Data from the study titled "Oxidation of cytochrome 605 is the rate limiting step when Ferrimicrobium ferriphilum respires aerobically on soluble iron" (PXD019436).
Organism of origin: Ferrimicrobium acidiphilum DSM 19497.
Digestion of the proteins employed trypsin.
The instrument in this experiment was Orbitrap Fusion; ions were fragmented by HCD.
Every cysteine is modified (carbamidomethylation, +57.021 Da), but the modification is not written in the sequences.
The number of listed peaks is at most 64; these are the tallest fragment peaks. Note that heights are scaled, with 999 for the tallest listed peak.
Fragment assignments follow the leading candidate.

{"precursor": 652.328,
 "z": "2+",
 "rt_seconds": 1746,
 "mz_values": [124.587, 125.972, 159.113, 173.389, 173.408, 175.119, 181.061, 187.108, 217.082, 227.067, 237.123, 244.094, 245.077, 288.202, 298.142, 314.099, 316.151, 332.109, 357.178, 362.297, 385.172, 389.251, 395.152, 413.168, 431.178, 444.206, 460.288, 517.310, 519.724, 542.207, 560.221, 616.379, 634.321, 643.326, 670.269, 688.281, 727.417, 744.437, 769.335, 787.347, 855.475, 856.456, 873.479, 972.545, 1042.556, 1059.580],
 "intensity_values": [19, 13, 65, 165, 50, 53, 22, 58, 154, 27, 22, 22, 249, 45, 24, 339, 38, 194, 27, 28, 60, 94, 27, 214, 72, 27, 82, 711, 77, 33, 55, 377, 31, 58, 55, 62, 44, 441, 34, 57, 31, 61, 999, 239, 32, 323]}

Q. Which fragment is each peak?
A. 873.48 y8, 517.31 y5, 744.44 y7, 616.38 y6, 314.10 b3-H2O, 1059.58 y10, 245.08 b2, 972.55 y9, 413.17 b4-H2O, 332.11 b3, 217.08 a2, 389.25 y3, 460.29 y4, 431.18 b4, 159.11 internal SV-CO, 688.28 b6, 856.46 y8-NH3, 643.33 precursor-H2O++, 187.11 internal SV, 787.35 b7, 560.22 b5, 670.27 b6-H2O, 175.12 y1, 288.20 y2, 727.42 y7-NH3, 316.15 internal Q[+0.9840]SV, 769.34 b7-H2O, 542.21 b5-H2O, 1042.56 y10-NH3, 855.48 y8-H2O, 357.18 internal VEQ, 444.21 internal SVEQ, 227.07 b2-H2O, 298.14 internal Q[+0.9840]SV-H2O

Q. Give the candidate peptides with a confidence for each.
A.
1. DQ[+0.9840]SVEQVGATLR (confidence 0.98)

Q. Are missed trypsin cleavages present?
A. There are none.

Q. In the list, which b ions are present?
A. b2, b3, b4, b5, b6 and b7.